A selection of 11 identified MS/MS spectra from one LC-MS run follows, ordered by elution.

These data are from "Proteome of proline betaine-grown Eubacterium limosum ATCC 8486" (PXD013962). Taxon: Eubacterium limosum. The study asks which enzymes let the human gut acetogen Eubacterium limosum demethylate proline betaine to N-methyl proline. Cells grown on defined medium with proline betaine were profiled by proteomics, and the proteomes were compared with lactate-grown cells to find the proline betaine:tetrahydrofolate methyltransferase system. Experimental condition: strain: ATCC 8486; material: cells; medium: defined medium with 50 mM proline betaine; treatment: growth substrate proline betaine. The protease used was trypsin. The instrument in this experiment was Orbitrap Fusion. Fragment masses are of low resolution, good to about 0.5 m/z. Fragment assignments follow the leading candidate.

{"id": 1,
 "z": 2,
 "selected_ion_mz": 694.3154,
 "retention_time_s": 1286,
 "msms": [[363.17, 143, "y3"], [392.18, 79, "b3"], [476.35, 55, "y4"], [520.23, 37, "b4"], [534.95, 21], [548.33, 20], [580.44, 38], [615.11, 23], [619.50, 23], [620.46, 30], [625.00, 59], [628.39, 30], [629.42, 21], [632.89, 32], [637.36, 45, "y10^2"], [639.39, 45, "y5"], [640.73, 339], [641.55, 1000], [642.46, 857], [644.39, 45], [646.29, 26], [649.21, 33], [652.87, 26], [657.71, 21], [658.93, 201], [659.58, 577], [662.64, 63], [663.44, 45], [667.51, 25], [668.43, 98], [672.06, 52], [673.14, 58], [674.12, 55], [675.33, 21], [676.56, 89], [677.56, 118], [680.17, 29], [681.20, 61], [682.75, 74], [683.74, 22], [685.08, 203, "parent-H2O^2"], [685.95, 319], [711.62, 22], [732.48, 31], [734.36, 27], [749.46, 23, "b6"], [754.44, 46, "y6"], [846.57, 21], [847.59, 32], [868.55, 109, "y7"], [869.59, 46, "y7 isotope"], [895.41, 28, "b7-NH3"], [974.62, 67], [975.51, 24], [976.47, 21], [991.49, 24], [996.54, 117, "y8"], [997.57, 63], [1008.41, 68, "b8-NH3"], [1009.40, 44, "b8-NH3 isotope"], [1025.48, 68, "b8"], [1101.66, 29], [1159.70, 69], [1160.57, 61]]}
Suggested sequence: NNYQNDYISTR 0.99
Chemical formula: C58H86N18O22 | Cleavages seen: 7 of 10 | Measured neutral mass: 1386.616 Da

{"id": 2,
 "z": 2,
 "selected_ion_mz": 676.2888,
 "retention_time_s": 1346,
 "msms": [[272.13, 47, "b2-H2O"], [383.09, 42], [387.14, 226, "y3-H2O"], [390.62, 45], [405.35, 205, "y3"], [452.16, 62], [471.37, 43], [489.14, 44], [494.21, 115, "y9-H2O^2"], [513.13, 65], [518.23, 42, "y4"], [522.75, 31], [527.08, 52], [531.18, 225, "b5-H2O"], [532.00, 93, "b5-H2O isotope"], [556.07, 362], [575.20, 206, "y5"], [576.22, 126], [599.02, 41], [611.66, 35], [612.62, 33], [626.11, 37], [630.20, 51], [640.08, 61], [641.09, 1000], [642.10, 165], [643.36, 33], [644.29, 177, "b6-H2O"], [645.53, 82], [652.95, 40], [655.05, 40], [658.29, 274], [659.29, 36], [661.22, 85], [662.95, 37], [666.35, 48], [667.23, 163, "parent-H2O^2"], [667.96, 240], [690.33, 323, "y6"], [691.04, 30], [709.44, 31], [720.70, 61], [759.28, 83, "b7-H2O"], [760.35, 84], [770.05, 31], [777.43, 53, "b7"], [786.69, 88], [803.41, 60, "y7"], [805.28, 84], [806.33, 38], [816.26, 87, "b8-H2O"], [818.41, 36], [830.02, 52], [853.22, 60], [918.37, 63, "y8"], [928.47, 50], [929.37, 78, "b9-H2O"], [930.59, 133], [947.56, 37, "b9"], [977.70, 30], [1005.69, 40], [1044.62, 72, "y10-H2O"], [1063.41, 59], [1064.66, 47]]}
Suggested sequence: EC[Carbamidomethyl]GSDLDGIEEK 0.99
Chemical formula: C53H86N14O25S | Cleavages seen: 6 of 11 | Measured neutral mass: 1350.563 Da

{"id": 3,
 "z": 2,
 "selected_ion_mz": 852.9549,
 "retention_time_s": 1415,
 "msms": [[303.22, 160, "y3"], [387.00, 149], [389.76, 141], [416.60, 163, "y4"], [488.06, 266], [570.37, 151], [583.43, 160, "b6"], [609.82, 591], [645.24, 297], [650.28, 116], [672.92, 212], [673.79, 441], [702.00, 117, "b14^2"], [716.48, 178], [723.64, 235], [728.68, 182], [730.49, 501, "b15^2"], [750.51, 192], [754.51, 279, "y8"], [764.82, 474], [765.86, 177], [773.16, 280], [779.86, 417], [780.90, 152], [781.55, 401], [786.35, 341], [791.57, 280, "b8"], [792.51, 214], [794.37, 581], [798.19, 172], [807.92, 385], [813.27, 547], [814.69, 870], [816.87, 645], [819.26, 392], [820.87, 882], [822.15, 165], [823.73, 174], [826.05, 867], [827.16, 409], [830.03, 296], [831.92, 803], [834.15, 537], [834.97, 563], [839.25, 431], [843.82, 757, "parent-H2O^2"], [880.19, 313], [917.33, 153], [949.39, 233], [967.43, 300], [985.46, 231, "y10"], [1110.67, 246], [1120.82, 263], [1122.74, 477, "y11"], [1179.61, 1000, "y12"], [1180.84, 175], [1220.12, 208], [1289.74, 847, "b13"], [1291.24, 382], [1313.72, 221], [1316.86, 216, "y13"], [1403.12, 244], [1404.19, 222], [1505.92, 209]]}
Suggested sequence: AVAFHGHAC[Carbamidomethyl]PGLAIGVK 0.99
Chemical formula: C77H121N23O19S | Cleavages seen: 9 of 16 | Measured neutral mass: 1703.895 Da

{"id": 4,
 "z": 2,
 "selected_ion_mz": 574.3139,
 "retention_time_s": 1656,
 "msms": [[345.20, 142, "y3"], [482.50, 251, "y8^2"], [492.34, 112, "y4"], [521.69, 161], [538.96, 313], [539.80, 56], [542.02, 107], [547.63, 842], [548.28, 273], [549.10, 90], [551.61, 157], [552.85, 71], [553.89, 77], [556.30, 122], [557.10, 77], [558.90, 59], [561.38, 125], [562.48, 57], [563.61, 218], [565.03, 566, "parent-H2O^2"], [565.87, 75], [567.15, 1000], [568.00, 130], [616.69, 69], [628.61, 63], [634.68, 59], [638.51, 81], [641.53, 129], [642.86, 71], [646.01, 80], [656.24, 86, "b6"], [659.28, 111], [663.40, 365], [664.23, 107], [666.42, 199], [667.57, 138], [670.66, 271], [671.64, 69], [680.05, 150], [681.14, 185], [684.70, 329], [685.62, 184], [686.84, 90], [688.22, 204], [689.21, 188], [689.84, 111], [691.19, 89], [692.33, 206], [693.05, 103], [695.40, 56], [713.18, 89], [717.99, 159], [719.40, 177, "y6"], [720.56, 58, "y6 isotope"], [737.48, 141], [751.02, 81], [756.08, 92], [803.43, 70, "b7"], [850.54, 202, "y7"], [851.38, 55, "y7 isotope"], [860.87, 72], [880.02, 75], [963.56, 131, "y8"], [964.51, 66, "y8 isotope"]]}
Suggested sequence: IAIMNLM[Oxidation]PTK 0.90
Chemical formula: C50H90N12O14S2 | Cleavages seen: 5 of 9 | Measured neutral mass: 1146.613 Da

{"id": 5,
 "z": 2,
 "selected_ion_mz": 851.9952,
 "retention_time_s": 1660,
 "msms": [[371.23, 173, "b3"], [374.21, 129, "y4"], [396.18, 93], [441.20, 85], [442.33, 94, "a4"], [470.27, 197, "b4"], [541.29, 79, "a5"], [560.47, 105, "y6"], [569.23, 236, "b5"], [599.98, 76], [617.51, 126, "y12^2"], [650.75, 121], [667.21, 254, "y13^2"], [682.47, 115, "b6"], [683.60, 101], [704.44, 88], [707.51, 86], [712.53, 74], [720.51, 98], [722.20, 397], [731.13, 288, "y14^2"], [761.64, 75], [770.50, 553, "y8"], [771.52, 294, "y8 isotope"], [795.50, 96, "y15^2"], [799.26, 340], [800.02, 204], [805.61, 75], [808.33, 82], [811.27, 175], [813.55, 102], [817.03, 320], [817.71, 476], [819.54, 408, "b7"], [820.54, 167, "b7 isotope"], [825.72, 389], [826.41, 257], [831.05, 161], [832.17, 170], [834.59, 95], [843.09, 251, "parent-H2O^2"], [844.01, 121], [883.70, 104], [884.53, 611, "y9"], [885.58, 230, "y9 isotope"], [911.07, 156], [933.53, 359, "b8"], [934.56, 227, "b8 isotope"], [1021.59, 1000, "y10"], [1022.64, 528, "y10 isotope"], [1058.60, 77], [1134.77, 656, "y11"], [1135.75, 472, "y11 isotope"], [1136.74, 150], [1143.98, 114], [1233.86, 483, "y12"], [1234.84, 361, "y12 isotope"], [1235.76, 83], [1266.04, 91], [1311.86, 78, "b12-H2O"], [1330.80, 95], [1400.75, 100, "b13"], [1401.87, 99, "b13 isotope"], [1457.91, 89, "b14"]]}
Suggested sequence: LEQVVLHNPISVAGVK 0.99
Chemical formula: C77H131N21O22 | Cleavages seen: 12 of 15 | Measured neutral mass: 1701.976 Da

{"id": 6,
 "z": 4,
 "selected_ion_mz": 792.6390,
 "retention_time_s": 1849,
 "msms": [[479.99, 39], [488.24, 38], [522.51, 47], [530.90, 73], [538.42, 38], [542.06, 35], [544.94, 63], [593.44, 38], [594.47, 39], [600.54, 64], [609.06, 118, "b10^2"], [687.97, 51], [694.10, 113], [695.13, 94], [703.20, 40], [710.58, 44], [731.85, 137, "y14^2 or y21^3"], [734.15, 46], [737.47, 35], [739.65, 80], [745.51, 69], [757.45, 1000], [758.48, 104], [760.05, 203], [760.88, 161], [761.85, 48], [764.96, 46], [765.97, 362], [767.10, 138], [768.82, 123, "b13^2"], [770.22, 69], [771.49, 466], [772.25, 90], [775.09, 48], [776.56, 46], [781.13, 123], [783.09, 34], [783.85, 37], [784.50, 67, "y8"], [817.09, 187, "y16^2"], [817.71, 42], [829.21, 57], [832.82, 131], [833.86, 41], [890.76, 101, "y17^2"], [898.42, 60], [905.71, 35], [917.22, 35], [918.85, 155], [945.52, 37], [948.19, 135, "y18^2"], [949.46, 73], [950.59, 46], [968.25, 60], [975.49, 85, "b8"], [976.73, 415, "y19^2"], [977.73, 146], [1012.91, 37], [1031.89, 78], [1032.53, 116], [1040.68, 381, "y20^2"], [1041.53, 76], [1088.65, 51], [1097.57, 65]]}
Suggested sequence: YFHWVGNALQGDFGNSYANNKPVGAEIAK 0.90
Chemical formula: C145H207N39O42 | Cleavages seen: 7 of 28 | Measured neutral mass: 3166.527 Da

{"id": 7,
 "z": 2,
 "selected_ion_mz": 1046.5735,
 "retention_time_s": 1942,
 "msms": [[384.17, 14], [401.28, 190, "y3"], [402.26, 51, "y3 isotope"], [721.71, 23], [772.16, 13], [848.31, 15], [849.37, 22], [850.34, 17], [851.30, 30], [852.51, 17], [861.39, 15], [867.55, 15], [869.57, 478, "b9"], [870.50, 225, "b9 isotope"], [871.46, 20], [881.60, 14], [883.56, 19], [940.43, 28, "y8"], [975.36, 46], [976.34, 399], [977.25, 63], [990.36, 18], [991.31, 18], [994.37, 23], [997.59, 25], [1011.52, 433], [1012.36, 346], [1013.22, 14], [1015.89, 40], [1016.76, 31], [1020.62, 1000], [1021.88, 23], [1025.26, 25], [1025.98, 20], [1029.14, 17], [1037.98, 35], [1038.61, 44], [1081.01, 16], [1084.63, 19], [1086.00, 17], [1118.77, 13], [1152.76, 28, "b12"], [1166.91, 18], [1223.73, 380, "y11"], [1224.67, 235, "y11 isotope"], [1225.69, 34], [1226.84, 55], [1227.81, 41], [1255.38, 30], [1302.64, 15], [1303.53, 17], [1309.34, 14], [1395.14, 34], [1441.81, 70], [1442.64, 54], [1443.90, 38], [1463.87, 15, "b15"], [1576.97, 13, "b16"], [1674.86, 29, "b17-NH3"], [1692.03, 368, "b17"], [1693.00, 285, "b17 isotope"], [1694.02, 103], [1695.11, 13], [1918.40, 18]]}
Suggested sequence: RTGLVGIGDGPEVLVLDPER 0.90
Chemical formula: C91H154N26O30 | Cleavages seen: 5 of 19 | Measured neutral mass: 2091.132 Da

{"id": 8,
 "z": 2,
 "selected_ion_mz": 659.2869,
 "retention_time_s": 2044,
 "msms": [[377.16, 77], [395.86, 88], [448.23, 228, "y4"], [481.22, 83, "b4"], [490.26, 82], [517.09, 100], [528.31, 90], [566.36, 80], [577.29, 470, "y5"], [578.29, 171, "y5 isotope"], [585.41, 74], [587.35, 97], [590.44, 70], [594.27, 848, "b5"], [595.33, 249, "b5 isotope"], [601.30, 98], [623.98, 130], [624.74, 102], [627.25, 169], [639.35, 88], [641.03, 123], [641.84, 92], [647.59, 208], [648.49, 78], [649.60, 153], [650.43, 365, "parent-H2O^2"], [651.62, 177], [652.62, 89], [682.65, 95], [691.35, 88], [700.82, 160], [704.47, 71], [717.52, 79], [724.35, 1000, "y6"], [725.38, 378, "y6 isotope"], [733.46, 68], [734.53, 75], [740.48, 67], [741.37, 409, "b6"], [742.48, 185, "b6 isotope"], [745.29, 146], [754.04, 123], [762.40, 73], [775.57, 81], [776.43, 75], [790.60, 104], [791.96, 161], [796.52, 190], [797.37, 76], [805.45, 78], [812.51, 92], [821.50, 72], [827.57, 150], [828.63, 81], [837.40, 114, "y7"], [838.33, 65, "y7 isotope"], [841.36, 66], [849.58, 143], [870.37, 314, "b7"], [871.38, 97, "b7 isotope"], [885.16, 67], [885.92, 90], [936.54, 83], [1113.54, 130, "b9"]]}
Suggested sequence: MDAYIFEDQSV 0.99
Chemical formula: C58H84N12O21S | Cleavages seen: 5 of 10 | Measured neutral mass: 1316.559 Da

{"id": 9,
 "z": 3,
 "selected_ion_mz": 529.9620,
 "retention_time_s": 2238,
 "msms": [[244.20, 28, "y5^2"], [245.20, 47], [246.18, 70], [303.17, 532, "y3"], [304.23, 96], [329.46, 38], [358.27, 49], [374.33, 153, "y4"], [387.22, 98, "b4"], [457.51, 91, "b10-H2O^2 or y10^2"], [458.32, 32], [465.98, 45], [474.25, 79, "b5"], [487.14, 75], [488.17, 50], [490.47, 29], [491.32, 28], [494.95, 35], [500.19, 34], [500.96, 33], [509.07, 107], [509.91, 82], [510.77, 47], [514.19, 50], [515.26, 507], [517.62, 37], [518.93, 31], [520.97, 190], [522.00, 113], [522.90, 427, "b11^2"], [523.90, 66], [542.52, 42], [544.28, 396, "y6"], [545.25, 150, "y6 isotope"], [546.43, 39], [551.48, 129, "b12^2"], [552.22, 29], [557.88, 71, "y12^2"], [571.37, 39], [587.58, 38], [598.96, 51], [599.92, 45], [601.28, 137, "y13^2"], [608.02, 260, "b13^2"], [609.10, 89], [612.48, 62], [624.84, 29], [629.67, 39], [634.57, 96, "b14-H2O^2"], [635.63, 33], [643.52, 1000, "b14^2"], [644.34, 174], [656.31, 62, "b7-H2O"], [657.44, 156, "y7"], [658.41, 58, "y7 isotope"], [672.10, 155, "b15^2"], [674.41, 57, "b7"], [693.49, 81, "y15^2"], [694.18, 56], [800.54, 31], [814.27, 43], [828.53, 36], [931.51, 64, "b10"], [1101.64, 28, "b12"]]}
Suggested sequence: SDALSSIGSLIGIAGAR 0.99
Chemical formula: C67H118N20O24 | Cleavages seen: 10 of 16 | Measured neutral mass: 1586.864 Da

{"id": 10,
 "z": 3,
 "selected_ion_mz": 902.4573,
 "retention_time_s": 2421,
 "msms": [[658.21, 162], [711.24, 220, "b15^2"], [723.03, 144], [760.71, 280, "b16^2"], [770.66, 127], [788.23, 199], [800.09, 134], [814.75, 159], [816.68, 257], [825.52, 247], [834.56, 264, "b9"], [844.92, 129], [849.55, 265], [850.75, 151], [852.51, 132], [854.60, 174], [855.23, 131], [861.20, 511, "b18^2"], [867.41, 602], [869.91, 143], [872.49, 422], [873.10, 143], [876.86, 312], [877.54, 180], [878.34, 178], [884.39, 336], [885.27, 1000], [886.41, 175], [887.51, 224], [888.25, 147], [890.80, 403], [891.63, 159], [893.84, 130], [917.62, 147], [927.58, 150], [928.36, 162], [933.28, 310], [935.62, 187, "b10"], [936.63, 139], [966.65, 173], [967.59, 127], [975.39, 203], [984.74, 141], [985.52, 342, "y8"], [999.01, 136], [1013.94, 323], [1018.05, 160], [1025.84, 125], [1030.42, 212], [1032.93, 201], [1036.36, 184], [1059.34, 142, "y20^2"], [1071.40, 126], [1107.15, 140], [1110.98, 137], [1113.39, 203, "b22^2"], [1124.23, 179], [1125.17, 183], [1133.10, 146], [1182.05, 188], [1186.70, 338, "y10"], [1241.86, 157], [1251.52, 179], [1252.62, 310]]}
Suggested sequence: AAALDFSSATPAFVAVNSPFLFNYGK 0.90
Chemical formula: C128H185N29O36 | Cleavages seen: 7 of 25 | Measured neutral mass: 2704.350 Da

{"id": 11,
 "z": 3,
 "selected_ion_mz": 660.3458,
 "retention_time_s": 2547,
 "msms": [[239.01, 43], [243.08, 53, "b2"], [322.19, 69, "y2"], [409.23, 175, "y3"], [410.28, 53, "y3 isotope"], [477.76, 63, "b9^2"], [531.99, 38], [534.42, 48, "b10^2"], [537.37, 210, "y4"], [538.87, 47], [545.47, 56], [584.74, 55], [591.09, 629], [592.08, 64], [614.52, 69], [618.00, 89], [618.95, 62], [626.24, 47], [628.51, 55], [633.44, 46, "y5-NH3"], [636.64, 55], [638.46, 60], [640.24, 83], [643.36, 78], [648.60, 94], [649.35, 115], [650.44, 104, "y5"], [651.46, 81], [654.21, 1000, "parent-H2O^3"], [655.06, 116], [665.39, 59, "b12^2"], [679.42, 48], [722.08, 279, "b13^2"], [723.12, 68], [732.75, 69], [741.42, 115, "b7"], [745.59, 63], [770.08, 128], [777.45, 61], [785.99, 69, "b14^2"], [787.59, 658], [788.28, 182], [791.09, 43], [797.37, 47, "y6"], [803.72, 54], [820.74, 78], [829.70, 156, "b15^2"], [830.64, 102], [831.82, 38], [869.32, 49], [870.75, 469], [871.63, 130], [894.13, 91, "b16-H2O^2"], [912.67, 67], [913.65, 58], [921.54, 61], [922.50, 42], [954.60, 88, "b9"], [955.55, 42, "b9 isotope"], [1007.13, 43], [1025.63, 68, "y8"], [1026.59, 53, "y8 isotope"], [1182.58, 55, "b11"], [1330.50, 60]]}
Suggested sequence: LEGEQAINVLDFLQSFR 0.99
Chemical formula: C89H139N23O28 | Cleavages seen: 9 of 16 | Measured neutral mass: 1978.016 Da